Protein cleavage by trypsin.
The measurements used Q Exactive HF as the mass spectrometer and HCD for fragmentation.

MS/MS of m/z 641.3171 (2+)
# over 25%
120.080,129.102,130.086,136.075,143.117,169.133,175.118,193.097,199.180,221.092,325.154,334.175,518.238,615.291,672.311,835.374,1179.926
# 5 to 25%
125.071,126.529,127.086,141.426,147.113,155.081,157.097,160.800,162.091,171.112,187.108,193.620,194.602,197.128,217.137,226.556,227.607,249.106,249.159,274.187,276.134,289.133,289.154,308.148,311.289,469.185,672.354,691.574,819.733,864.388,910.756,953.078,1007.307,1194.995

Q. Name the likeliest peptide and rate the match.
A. GYLLYGPPGC[Carbamidomethyl]GK
Confidence in the match: 0.99

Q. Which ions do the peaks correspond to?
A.
- 147.113: y1 +K
- 518.238: y5
- 615.291: y6 +P
- 308.148: y6^2
- 672.311: y7 +G
- 835.374: y8 +Y
- 221.092: b2 +GY
- 334.175: b3 +L
- 129.102: y1-H2O
- 130.086: y1-NH3
- 187.108: y2-NH3
- 193.097: a2
- 127.086: internal GP-CO
- 155.081: internal GP
- 469.185: internal PPGC[Carbamidomethyl]G
- 136.075: imm Y